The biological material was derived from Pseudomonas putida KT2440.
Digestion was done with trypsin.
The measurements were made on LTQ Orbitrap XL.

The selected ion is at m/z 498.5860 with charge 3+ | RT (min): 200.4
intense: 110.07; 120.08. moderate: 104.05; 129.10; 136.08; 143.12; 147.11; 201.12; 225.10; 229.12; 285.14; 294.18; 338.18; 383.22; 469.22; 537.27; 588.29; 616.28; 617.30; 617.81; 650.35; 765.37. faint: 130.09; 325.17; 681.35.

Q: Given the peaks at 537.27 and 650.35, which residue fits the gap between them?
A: Gap of 113.08 observed, consistent with residue mass 113.08 for leucine or isoleucine (L/I).

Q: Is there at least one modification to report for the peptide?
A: No, there is none to report.

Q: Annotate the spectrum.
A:
- 147.11: y1
- 294.18: y2
- 537.27: y4
- 650.35: y5
- 765.37: y6
- 225.10: b2
- 338.18: b3
- 469.22: b4
- 616.28: b5
- 129.10: y1-18
- 130.09: y1-17
- 588.29: a5
- 201.12: internal SL
- 229.12: internal LD
- 104.05: Imm-M
- 110.07: Imm-H
- 120.08: Imm-F

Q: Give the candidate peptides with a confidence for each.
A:
#1 HSLMFLDLDQFK (near certain)

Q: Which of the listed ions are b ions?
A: b2, b3, b4 and b5.